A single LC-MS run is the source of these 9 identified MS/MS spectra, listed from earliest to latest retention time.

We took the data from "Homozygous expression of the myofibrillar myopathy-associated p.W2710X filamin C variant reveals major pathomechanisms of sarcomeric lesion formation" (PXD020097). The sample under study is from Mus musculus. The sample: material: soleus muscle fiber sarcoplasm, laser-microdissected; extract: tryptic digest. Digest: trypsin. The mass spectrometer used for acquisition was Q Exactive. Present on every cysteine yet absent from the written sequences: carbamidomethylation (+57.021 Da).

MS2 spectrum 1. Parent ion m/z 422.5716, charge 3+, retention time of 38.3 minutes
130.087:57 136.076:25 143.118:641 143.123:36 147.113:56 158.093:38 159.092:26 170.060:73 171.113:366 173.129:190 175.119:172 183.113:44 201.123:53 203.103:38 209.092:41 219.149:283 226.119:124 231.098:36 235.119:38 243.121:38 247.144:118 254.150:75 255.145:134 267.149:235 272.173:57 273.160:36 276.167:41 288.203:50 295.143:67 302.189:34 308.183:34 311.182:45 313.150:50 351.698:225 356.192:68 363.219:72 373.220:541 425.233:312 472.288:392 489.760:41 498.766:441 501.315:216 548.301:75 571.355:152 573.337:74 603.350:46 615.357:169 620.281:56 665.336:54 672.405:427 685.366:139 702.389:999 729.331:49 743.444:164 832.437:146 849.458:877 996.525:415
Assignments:
143.118  a2
158.093  y1-NH3
171.113  b2
175.119  y1
219.149  internal-VF-CO
247.144  internal-VF
267.149  internal-FF-CO
276.167  y2
295.143  internal-FF
308.183  y5^2+
351.698  y6^2+
356.192  y3-NH3
373.220  y3
425.233  y7^2+
489.760  y8-H2O^2+
498.766  y8^2+
501.315  y4
548.301  y9^2+
615.357  y5
685.366  y6-NH3
702.389  y6
832.437  y7-NH3
849.458  y7
996.525  y8
Best hit: VAVFFSNKPTR
Probability: 99%

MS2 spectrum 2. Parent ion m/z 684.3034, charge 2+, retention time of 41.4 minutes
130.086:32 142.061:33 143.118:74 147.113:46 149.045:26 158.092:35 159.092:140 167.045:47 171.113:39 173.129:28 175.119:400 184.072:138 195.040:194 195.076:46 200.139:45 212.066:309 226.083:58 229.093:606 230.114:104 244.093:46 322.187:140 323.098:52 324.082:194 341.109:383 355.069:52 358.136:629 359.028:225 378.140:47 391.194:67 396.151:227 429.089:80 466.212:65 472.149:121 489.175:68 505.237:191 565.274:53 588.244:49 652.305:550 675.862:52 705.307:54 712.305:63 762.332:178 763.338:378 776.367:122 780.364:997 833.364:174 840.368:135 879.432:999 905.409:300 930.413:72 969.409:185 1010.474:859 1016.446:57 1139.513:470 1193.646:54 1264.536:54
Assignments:
158.092  y1-NH3
175.119  y1
212.066  b2-NH3
226.083  internal-NE-H2O
229.093  b2
244.093  internal-NE
341.109  b3-NH3
358.136  b3
391.194  y3
472.149  b4-NH3
489.175  b4
505.237  y4
588.244  b5
652.305  y5
763.338  y6-NH3
780.364  y6
879.432  y7
1010.474  y8
1139.513  y9
Best hit: NNEMVQFNTDR
Probability: 99%
Likely co-fragmented peptide: GITQEQM[+15.9949]NEFR (2+), giving b2 171.113, y2 322.187, y4 565.274, y5 712.305, y6 840.368, y7 969.409

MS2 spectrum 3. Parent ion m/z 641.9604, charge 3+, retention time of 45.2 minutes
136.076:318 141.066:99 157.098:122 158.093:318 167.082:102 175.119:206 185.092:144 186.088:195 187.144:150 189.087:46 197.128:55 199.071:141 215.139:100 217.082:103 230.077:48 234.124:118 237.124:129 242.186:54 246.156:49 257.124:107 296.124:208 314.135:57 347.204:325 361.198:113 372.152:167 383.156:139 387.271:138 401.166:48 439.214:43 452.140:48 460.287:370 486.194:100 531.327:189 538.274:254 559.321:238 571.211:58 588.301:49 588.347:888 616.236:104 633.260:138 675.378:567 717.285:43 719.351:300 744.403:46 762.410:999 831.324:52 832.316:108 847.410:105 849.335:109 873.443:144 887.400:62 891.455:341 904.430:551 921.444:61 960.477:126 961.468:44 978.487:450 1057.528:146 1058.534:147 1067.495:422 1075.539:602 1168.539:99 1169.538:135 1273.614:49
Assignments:
157.098  internal-PS-CO
158.093  a2
167.082  internal-PS-H2O
175.119  y1
185.092  internal-PS
186.088  b2
189.087  internal-SE-CO
199.071  internal-SE-H2O
217.082  internal-SE
230.077  internal-DN
246.156  y2
257.124  b3
296.124  internal-SEP-H2O
314.135  internal-SEP
347.204  y3
372.152  b4
401.166  internal-SEPS
460.287  y4
486.194  b5
531.327  y5
538.274  y11^2+
588.347  y6
616.236  b6-NH3
633.260  b6
675.378  y7
744.403  y8-H2O
762.410  y8
831.324  b8-H2O
832.316  b8-NH3
849.335  b8
873.443  y9-H2O
891.455  y9
960.477  y10-H2O
961.468  y10-NH3
978.487  y10
1057.528  y11-H2O
1058.534  y11-H2O isotope
1075.539  y11
Best hit: NAADNFSEPSESSGAITAR
Probability: 99%
Likely co-fragmented peptide: ITYGQCGDVLR (2+), giving b2 215.139, y3 387.271, y5 559.321, y6 719.351, y7 847.410, y8 904.430, y9 1067.495, y10 1168.539

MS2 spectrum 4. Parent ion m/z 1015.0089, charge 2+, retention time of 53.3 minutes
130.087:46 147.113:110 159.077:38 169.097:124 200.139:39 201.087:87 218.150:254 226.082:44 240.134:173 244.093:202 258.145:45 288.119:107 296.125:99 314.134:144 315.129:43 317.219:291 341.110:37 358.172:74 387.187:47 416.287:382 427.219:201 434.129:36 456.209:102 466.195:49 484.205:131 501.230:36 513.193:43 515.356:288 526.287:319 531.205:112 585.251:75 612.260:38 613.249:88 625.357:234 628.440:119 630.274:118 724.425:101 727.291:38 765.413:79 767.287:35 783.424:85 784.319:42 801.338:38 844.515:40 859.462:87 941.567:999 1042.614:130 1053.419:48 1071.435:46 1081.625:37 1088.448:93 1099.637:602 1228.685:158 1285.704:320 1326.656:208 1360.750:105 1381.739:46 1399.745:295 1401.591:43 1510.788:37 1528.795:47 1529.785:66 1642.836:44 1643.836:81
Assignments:
130.087  y1-NH3
147.113  y1
159.077  internal-SA
169.097  b2-H2O
200.139  y2-H2O
201.087  internal-AE
218.150  y2
226.082  internal-EN-H2O
240.134  b3-H2O
244.093  internal-EN
258.145  b3
288.119  internal-SAE
296.125  internal-PSE-H2O
314.134  internal-PSE
315.129  internal-AEN
317.219  y3
387.187  b4
416.287  y4
427.219  internal-PSEI
484.205  b5-NH3
501.230  b5
515.356  y5
526.287  internal-PSEIV
612.260  b6-H2O
613.249  b6-NH3
625.357  internal-PSEIVV
628.440  y6
630.274  b6
727.291  b7-NH3
784.319  b8-NH3
801.338  b8
844.515  y8
941.567  y9
1042.614  y10
1081.625  y11-H2O
1088.448  b11
1099.637  y11
1228.685  y12
1285.704  y13
1381.739  y14-H2O
1399.745  y14
1510.788  y15-H2O
1528.795  y15
1642.836  y16
1643.836  y16 isotope
Best hit: VSAENENGEGTPSEIVVVAK
Probability: 99%

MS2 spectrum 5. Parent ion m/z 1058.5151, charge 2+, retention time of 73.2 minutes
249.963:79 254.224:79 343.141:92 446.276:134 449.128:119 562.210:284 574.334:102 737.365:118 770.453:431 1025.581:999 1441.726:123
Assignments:
446.276  y3
449.128  internal-CCQ
562.210  b4
574.334  y4
770.453  y6
1025.581  y9
1441.726  y13
Best hit: LCCQLSEAEPGTPVQWLK
Probability: 90%

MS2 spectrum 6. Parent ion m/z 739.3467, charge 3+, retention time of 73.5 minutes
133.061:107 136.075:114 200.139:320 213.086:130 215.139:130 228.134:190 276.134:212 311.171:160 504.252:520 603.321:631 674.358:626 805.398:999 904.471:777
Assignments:
136.075  imm Y
200.139  a2
215.139  internal-LT
228.134  b2
276.134  internal-FQ
311.171  b3-H2O
504.252  y5
603.321  y6
674.358  y7
805.398  y8
904.471  y9
Best hit: NLTEGEEYTFQVMAVNSAGR
Probability: 90%

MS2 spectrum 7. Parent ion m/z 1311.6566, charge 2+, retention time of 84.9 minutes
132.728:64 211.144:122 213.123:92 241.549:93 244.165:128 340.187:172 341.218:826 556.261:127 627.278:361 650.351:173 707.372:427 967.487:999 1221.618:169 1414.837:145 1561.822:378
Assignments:
211.144  internal-PL
244.165  y2
340.187  internal-EPL
341.218  y3
556.261  internal-PLESE
627.278  internal-PYGPPD
650.351  y6
707.372  y7
967.487  y9
1561.822  y15
Best hit: YGVGEPLESEPVLAVDPYGPPDPPK
Probability: 90%

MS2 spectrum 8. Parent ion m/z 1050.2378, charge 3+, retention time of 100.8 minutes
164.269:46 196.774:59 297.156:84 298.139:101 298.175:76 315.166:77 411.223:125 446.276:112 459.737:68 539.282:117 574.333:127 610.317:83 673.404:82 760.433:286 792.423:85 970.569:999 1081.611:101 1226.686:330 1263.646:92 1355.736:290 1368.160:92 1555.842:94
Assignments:
297.156  b3-H2O
298.139  b3-NH3
298.175  internal-PIS
315.166  b3
411.223  b4-NH3
446.276  y3
539.282  internal-PAELQ
574.333  y4
610.317  internal-PAELQA
673.404  y5
760.433  y6
970.569  y8
1081.611  y9-NH3
1226.686  y11
1263.646  b13-H2O
1355.736  y12
1555.842  y14
Best hit: LNSLTVVAGEPAELQASIEGAQPISVQWLK
Probability: 90%

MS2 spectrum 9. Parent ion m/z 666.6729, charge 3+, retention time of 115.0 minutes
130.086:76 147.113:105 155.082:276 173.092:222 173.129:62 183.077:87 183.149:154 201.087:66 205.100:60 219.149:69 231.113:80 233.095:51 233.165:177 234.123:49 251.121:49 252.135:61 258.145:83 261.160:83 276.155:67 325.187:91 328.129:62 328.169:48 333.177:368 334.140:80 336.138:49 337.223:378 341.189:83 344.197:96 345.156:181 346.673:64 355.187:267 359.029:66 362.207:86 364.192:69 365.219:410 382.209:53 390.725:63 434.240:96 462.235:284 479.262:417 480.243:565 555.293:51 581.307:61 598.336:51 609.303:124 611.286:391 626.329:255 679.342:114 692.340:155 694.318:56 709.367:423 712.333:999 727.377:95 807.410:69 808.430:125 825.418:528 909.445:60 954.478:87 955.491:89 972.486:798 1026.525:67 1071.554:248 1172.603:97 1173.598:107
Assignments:
130.086  y1-NH3
147.113  y1
155.082  internal-PG
173.092  a2
183.077  b2-H2O
201.087  b2
205.100  internal-TM-CO
233.095  internal-TM
233.165  internal-FL-CO
252.135  internal-PGP
258.145  y2-H2O
261.160  internal-FL
276.155  y2
325.187  internal-PIN
333.177  y3
334.140  internal-FGE
336.138  internal-MFG
344.197  internal-FLT-H2O
362.207  internal-FLT
365.219  internal-PGPI
382.209  internal-GPIN
462.235  y4-H2O
479.262  internal-PGPIN
480.243  y4
611.286  y5
626.329  internal-PGPINF
679.342  b7
694.318  y6-H2O
712.333  y6
807.410  y7-H2O
825.418  y7
909.445  b9-H2O
954.478  y8-H2O
972.486  y8
1026.525  b10
1071.554  y9
1172.603  y10
1173.598  b11
Best hit: EAPGPINFTVFLTMFGEK
Probability: 99%